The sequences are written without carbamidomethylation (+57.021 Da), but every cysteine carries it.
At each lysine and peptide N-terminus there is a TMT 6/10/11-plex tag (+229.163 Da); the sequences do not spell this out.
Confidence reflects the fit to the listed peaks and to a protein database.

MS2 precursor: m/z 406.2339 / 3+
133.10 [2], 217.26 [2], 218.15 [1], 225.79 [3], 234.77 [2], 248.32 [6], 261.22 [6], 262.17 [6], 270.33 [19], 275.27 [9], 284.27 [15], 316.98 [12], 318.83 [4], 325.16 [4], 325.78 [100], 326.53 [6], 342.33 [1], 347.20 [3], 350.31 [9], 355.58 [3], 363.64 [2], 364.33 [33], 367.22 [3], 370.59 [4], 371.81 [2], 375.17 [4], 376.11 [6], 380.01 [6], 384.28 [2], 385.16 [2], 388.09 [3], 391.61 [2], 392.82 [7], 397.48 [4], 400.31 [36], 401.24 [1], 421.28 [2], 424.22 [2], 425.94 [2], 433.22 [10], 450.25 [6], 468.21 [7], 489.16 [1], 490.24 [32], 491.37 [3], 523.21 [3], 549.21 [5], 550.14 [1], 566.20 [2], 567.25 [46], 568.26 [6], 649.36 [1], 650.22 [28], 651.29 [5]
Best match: HTVCGGK
Estimated confidence: 99%
Close rivals: none close
Mods: only the fixed ones
Chemical formula: C46[13C]8H91N13[15N]2O14S
Precursor error: -0.1 ppm
Share of listed intensity explained: 72%
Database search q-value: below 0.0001
From protein: Autophagy-related protein 2 homolog B (Atg2b, Q80XK6)
Order not shown by the fragments: none
Ions assigned: 275.27 b3-H2O(2+), 284.27 b3(2+), 325.78 y4(2+), 364.33 b4(2+), 367.22 b1, 375.17 y5(2+), 376.11 y1, 392.82 b5(2+), 400.31 p-H2O(3+), 433.22 y2, 450.25 b2-H2O, 468.21 b2, 490.24 y3, 491.37 y3 M+1, 567.25 b3, 568.26 b3 M+1, 650.22 y4, 651.29 y4 M+1

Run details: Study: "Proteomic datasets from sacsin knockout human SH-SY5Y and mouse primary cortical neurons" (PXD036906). The sample comes from Mus musculus. Peptides were generated by digestion with trypsin. The peptide ions were fragmented by CID. Fragment tolerance: 0.5 m/z.